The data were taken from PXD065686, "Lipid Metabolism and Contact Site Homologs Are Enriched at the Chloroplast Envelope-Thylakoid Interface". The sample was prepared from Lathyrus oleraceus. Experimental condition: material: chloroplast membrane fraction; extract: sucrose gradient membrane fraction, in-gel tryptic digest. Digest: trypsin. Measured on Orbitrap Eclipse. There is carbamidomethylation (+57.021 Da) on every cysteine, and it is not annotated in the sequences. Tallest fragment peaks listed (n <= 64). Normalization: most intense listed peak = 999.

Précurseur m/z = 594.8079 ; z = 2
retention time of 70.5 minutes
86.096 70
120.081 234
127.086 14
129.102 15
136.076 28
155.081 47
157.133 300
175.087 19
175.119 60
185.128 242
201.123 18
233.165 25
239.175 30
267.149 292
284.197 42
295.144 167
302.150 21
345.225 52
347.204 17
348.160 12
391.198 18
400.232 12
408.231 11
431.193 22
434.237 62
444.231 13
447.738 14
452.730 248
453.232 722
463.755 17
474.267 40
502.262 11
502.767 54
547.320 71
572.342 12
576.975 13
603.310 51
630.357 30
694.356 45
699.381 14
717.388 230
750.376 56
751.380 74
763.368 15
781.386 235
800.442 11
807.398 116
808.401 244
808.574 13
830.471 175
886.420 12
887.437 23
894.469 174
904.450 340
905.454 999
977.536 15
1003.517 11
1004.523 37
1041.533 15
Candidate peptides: {"FFISM[+15.9949]LSATR": "near certain"}
PTMs: oxidation on M5
Theoretical neutral mass: 1187.6009 Da
Precursor mass error: +0.3 ppm
Bonds covered: 8 of 9
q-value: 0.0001
From protein: Protein translocase subunit SecA (KIW84_052581, A0A9D5AFF7)
Residues: 1068-1077
Measured neutral mass: 1187.601 Da
Ions assigned: 175.119 (y1), 347.204 (y3), 434.237 (y4), 547.320 (y5), 694.356 (y6), 781.386 (y7), 391.198 (y7^2+), 894.469 (y8), 447.738 (y8^2+), 1041.533 (y9), 295.144 (b2), 408.231 (b3), 630.357 (y6-CH4SO), 717.388 (y7-CH4SO), 830.471 (y8-CH4SO), 977.536 (y9-CH4SO), 267.149 (a2), 348.160 (int. ISM[+15.9949]), 86.096 (imm. L/I), 120.081 (imm. F)
Likely also present: ALVPGFEEGIR, charge 2, m/z 594.33; its peaks: 185.128 (b2), 284.197 (b3), 345.225 (y3), 474.267 (y4), 603.310 (y5), 750.376 (y6), 807.398 (y7), 904.450 (y8), 1003.517 (y9)